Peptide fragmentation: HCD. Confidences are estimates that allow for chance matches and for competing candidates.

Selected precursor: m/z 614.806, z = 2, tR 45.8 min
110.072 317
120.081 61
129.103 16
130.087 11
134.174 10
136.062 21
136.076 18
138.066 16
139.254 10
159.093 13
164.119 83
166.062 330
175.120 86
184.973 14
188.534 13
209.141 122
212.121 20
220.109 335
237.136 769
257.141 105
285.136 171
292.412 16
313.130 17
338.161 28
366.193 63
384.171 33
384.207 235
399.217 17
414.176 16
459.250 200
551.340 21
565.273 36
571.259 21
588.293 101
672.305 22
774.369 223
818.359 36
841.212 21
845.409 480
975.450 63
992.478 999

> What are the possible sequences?
VHFAWEHFR
Confidence: 99%

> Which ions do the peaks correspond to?
110.07,imm H
120.08,imm F
159.09,imm W
175.12,y1
209.14,a2
237.14,b2
257.14,internal HF-CO
285.14,internal HF
366.19,b3-H2O
384.21,b3
414.18,internal EHF
459.25,y3
565.27,y8(2+)
571.26,y4-NH3
588.29,y4
774.37,y5
845.41,y6
975.45,y7-NH3
992.48,y7

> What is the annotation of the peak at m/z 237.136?
The ion b2 gives the peak at m/z 237.136; it corresponds to the first 2 residues (VH), charge 1+.